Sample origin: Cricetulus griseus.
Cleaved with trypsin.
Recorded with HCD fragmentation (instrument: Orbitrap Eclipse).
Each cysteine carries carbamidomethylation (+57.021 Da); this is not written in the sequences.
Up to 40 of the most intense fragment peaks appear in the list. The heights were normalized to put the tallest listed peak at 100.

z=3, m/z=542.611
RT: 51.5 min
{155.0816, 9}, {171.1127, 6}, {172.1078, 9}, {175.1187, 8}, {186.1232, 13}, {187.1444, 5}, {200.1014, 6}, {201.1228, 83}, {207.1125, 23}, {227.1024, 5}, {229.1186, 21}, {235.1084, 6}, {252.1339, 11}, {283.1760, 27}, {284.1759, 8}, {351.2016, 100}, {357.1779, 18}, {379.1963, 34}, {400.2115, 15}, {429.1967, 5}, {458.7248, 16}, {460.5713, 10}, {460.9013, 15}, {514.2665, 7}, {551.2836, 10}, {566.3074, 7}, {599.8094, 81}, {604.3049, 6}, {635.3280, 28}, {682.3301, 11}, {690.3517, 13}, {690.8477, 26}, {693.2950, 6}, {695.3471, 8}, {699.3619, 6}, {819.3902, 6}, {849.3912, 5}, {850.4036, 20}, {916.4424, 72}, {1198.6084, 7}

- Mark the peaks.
  175.1187 y1, 682.3301 y5, 819.3902 y6, 916.4424 y7, 458.7248 y7 2+, 551.2836 y9 2+, 1198.6084 y10, 599.8094 y10 2+, 635.3280 y11 2+, 699.3619 y12 2+, 229.1186 b2, 357.1779 b3, 690.3517 y12-H2O 2+, 690.8477 y12-NH3 2+, 201.1228 a2, 155.0816 int PG, 172.1078 int QA-CO, 186.1232 int GK, 200.1014 int QA, 207.1125 int FS-CO, 235.1084 int FS, 283.1760 int PGK

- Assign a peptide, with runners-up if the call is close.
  {"DIQAPGKPHCFSLR": 0.99}

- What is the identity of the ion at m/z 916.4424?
  The identity of the m/z 916.4424 peak is y7: the last 7 residues (PHCFSLR), charge 1+.

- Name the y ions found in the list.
  y1, y5, y6, y7, y9, y10, y11 and y12.

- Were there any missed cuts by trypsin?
  There are none.

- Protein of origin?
  Elongator complex protein 1 (Elp1, G3H9F5), residues 14 to 27.